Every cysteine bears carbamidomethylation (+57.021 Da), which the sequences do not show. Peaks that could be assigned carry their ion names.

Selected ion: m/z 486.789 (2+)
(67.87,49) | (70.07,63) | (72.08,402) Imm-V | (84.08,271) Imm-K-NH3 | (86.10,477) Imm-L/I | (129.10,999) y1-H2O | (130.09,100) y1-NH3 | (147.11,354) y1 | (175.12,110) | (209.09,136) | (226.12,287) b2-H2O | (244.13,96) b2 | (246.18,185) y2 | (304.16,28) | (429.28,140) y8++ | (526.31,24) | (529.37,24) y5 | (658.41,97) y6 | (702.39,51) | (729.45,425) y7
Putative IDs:
- DKAEAVLVK (99%)
Formula: C43H77N11O14
Intensity explained: 89%
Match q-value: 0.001
Observed mass: 971.563 Da

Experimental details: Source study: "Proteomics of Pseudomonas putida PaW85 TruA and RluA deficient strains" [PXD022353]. organism=Pseudomonas putida KT2440. Sample conditions: strain: PaW85 (KT2440 isogenic); material: whole cells; genotype: rluA deletion; medium: M9 glucose + casamino acids; time: mid-log phase. Digested with trypsin. MS instrument: LTQ Orbitrap XL.